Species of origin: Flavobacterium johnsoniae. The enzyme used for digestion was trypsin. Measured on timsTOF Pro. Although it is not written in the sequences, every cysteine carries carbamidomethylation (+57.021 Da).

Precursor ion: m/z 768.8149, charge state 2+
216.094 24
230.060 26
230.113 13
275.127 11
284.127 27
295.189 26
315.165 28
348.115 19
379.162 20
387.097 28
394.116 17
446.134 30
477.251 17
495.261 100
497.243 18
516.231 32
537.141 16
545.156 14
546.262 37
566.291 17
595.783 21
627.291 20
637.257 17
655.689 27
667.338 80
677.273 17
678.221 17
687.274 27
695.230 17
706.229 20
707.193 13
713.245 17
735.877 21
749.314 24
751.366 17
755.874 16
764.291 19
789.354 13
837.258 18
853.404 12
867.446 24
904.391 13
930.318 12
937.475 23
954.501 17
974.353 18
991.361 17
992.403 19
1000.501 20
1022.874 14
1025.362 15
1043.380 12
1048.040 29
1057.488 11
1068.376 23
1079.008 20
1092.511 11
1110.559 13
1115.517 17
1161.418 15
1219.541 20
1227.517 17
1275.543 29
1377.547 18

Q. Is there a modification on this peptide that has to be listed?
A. Nope.

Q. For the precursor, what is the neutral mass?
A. 1535.615 Da, obtained as 2 × (m/z − 1.00728).

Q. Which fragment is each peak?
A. 315.165 -> y3-NH3, 394.116 -> a3, 495.261 -> y4, 537.141 -> b4, 566.291 -> y5, 667.338 -> y6, 1115.517 -> y9, 1275.543 -> y10

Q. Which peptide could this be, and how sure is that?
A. CTCDWFTAYQGK (98%)

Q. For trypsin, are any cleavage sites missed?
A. It has none.